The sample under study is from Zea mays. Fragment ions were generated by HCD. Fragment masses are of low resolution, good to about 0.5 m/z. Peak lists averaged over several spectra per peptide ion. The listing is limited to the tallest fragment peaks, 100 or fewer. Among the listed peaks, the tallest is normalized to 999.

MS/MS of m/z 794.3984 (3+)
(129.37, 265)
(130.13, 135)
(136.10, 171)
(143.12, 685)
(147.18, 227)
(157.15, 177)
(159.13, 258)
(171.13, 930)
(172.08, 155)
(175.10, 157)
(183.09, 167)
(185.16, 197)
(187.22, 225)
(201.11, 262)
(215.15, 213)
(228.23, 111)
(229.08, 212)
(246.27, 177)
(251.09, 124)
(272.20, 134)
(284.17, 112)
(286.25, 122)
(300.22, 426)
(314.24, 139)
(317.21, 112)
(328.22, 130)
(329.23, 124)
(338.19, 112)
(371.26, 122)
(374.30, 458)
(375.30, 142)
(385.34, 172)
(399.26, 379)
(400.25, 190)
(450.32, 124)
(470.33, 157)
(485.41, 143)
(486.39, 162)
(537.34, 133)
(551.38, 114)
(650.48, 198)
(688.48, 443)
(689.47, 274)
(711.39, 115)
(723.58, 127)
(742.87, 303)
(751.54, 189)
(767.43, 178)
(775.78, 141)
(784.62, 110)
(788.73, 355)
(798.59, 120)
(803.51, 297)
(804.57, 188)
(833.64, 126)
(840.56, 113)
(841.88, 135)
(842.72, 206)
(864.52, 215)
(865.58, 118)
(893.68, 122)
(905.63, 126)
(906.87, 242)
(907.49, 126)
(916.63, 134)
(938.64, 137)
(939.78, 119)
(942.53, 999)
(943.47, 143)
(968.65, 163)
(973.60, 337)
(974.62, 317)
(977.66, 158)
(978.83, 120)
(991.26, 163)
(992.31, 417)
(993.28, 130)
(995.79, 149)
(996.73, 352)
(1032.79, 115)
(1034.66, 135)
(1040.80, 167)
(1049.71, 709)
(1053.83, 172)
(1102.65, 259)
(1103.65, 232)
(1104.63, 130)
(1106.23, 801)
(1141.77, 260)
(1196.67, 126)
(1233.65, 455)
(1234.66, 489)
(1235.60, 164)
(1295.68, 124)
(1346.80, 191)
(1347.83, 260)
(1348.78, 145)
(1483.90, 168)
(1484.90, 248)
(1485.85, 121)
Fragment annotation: a2 143.12, y1 147.18, immonium W 159.13, b2 171.13, y2-H2O 228.23, y2 246.27, b3 284.17, y3-NH3 300.22, y3 317.21, a4 371.26, y4 374.30, y4 M+1 375.30, b4 399.26, a5 470.33, b6-H2O 551.38, y6 689.47, y13++ 742.87, parent-H2O+++ 788.73, y15++ 842.72, y17++ 942.53, y18++ 992.31, b10 1034.66, y19++ 1049.71, y10 1103.65, y10 M+1 1104.63, y20++ 1106.23, y21++ 1141.77, y11 1234.66, y11 M+1 1235.60, y12 1347.83, y12 M+1 1348.78, y13 1484.90, y13 M+1 1485.85
Top hit: VALDVAEAQHLMEGLDWQ[Deamidated]GAVK
Match probability: 0.75
Lower-ranked matches: VALDVAEAQ[Deamidated]HLMEGLDWQGAVK, probability 0.20